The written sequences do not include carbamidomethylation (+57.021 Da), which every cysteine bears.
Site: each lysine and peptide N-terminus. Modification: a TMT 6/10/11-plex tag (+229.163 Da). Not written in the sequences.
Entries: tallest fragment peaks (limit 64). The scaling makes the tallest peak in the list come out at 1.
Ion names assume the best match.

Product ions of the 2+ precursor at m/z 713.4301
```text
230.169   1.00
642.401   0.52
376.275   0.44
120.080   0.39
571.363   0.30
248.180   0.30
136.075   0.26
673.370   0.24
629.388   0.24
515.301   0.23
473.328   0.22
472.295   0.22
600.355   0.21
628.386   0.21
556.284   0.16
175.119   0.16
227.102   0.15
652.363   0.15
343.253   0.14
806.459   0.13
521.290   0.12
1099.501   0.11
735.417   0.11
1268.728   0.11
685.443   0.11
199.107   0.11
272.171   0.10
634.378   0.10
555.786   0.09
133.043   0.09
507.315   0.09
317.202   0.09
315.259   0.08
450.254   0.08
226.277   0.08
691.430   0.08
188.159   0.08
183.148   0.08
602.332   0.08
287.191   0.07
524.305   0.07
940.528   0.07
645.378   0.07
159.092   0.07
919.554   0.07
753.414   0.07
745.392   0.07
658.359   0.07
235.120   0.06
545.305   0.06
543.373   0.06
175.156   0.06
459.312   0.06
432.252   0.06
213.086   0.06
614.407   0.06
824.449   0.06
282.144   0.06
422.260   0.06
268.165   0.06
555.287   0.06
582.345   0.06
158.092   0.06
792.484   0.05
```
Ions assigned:
136.075,Imm-Y
230.169,intact tag
287.191,b1
376.275,y1
422.260,a2
450.254,b2
507.315,y2
521.290,b3
634.378,b4
691.430,y4
735.417,b5
792.484,y5
806.459,b6
Putative peptide: GYALTAIMK
Estimated confidence: likely
Close rivals: GYALTALMK, long shot
Mass alone cannot separate the I and L versions.
Measured neutral mass: 1424.846 Da

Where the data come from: Organism(s): Homo sapiens. Protease: trypsin. The instrument was Orbitrap Fusion, and the fragmentation method was HCD.